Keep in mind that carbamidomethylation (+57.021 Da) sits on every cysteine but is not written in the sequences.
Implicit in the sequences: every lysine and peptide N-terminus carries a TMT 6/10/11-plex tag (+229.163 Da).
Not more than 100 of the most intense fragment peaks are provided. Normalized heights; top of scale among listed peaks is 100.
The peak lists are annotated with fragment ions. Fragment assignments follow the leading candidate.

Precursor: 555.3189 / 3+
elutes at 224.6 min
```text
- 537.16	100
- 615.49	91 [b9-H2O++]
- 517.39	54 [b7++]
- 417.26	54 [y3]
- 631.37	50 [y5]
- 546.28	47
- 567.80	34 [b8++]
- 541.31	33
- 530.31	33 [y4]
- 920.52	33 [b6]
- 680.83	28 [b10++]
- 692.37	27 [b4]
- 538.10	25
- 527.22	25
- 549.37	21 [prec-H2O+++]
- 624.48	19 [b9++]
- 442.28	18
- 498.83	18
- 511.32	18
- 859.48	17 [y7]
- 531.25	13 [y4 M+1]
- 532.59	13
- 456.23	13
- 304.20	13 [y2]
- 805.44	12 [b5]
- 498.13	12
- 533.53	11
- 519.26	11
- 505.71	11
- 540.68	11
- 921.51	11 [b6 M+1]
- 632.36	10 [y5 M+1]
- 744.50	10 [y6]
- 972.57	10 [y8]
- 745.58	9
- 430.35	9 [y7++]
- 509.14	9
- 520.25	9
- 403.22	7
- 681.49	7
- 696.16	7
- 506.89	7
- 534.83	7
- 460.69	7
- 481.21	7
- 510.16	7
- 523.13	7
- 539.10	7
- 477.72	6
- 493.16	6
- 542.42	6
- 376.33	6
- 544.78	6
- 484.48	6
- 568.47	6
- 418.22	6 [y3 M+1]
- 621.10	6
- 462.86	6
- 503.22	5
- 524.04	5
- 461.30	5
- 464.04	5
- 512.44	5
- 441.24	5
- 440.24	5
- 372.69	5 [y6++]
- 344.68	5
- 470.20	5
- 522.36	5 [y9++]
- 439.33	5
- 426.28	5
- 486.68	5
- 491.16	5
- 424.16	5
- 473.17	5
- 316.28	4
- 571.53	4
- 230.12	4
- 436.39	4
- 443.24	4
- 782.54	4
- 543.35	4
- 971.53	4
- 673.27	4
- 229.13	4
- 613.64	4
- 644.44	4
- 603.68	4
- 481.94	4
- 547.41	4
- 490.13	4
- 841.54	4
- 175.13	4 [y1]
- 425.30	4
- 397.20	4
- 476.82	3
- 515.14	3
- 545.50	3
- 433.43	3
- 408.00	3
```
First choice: IYDALDITLIER
Confidence: 99%
Modifications: only the fixed ones
Molecular formula: C73[13C]4H127N16[15N]O23
Calculated monoisotopic mass: 1662.9395 Da
Matched intensity: 45%
Backbone bonds with an ion: 9 of 11
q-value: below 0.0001
Taxon: Rattus norvegicus
Order not fixed by the main ion series: I1-D3

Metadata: Taxonomy: Rattus norvegicus. Experimental condition: strain: Han Wistar (RjHan:WI); time: 12 weeks on diet; diet: CDAA and CSAA animals mixed in one TMT plex. Protease used: trypsin. The instrument was Orbitrap Fusion Lumos, and the fragmentation method was CID. Fragment tolerance: 0.5 m/z.